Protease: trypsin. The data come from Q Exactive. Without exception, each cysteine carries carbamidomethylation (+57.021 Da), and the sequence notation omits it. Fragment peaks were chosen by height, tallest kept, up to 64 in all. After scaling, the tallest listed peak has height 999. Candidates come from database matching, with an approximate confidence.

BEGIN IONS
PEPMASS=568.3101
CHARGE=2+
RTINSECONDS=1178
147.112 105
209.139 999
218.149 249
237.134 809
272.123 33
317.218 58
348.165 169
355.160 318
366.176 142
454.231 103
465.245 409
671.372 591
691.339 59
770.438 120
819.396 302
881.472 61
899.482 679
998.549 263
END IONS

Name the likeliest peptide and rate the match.
HVEVPEQVAK (99%)

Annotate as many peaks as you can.
209.139 is a2, 237.134 is b2, 899.482 is y8, 671.372 is y6, 465.245 is b4, 355.160 is internal PEQ, 819.396 is b7, 998.549 is y9, 218.149 is y2, 348.165 is b3-H2O, 366.176 is b3, 770.438 is y7, 147.112 is y1, 454.231 is internal VPEQ, 881.472 is y8-H2O, 691.339 is b6, 317.218 is y3

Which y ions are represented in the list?
y1, y2, y3, y6, y7, y8 and y9.

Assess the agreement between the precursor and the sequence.
The calculated m/z comes out at 568.3089, for an error of +2.0 ppm.